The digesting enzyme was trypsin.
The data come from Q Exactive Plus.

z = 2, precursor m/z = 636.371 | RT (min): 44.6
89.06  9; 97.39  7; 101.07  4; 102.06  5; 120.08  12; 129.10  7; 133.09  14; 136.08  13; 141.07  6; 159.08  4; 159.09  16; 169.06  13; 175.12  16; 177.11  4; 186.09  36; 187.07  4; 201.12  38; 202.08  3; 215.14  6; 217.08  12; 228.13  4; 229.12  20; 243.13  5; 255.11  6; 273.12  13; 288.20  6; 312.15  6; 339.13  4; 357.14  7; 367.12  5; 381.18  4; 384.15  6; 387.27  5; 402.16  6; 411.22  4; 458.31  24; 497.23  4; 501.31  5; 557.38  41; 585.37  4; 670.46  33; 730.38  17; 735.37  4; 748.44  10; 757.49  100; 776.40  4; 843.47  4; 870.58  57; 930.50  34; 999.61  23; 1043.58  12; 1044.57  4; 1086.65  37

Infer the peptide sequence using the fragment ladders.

Precursor (2+) at m/z 636.371: neutral mass 1270.727 Da.

y ions in order from the C-terminus, measured from water plus a proton (19.018):
y1 175.12: +156.10 = R
y2 288.20: +113.08 = L/I
y3 387.27: +99.07 = V
y4 458.31: +71.04 = A
y5 557.38: +99.07 = V
y6 670.46: +113.08 = L/I
y7 757.49: +87.03 = S
y8 870.58: +113.09 = L/I
y9 999.61: +129.03 = E
y10 1086.65: +87.04 = S
From the last y ion to the intact peptide (MH+): 185.08 = tentatively A + N, or G + Q, order unknown

Reading from the N-terminal end, the b series starts at a proton (1.007):
b2 186.09: +185.08 = tentatively A + N, or G + Q, order unknown
b3 273.12: +87.03 = S
b4 402.16: +129.04 = E

Combined: {185.08}SELSLVAVLR. These steps give only the mass of each gap. I and L are not distinguished.

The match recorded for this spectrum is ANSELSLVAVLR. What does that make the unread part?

The gap of 185.08 is AN, calculated 185.080.
Whole peptide: calculated 1270.725 Da, measured 1270.727.

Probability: 0.99
What each peak is:
102.06  imm(E)
169.06  b2-NH3
175.12  y1
186.09  b2
201.12  int LS
202.08  int NS
215.14  int EL-CO
217.08  int SE
243.13  int EL
255.11  b3-H2O
273.12  b3
288.20  y2
384.15  b4-H2O
387.27  y3
402.16  b4
458.31  y4
497.23  b5-H2O
557.38  y5
670.46  y6
757.49  y7
870.58  y8
999.61  y9
1086.65  y10